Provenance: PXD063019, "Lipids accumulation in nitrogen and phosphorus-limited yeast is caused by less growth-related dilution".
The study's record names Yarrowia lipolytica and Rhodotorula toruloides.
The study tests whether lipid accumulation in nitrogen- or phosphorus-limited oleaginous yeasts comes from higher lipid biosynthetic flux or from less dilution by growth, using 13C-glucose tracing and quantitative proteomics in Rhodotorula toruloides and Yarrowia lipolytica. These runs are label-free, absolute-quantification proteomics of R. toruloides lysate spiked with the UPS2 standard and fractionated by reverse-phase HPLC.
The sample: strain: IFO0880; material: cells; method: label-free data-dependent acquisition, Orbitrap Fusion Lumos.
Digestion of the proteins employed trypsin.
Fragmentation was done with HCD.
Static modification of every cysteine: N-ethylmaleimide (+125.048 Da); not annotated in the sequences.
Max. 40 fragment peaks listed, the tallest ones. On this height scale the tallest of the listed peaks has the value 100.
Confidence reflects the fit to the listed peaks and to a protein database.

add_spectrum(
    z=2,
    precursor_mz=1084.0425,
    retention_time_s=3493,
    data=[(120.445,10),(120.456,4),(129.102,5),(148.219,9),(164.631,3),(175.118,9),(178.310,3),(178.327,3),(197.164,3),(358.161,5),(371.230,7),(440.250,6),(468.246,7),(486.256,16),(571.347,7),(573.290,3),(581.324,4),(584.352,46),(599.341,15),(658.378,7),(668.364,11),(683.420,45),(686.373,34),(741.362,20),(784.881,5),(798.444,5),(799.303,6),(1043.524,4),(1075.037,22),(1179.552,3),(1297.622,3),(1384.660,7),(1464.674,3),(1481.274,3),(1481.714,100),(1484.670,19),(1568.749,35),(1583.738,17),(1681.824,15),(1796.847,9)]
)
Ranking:
1) KLEDLSPSTHNM(ox)DVPNVVR | 0.99
Mass error: -1.6 ppm
Bonds covered: 10 of 18
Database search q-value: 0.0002
Measured neutral mass: 2166.070 Da
Order not fixed by the main ion series: K1-E3, T9-M12, P15-V18
Ion assignments: 175.12 -> y1+ | 358.16 -> int LED | 371.23 -> b3+ | 468.25 -> b4-H2O+ | 486.26 -> b4+ | 571.35 -> a5+ | 581.32 -> b5-H2O+ | 584.35 -> y5+ | 599.34 -> b5+ | 658.38 -> a6+ | 668.36 -> b6-H2O+ | 683.42 -> y6+ | 686.37 -> b6+ | 741.36 -> y13++ | 784.88 -> y14++ | 798.44 -> y7+ | 1075.04 -> p-H2O++ | 1179.55 -> y10-NH3+ | 1297.62 -> y11+ | 1384.66 -> y12+ | 1481.71 -> y13+ | 1484.67 -> b13+ | 1568.75 -> y14+ | 1583.74 -> b14+ | 1681.82 -> y15+ | 1796.85 -> y16+